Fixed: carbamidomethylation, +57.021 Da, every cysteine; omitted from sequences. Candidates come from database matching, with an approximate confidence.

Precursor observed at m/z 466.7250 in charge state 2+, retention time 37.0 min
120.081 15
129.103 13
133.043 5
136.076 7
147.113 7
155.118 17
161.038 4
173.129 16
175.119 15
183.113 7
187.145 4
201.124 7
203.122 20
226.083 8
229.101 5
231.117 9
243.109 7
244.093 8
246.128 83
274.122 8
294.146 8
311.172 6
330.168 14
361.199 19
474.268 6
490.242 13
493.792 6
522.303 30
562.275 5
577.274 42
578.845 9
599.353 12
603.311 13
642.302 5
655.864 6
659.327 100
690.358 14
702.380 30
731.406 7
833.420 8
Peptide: CIPNSWR, probability 0.98
Modified residues: only the fixed ones; Formula: C40H61N13O11S; Error: +2.2 ppm; Intensity explained: 41%; Backbone bonds with an ion: 4 of 6; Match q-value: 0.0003; Measured neutral mass: 931.435 Da
Fragment matches: 659.33 [y_5], 246.13 [a_2], 361.20 [y_2], 175.12 [y_1], 330.17 [y_5++], 274.12 [b_2], 562.28 [y_4], 133.04 [a_1], 642.30 [y_5-NH3]

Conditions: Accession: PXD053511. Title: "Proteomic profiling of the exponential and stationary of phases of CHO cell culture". The material is from Cricetulus griseus. Experimental condition: strain: CHO-K1GS (non-antibody producing); material: cell pellet; medium: CD FortiCHO with 4 mM L-glutamine; treatment: cycloheximide before harvest; dose: 100 µg/ml for 5 min; time: 96 h (exponential phase). The proteins underwent trypsin digestion. Fragmentation was carried out by HCD, with Orbitrap Eclipse as the instrument.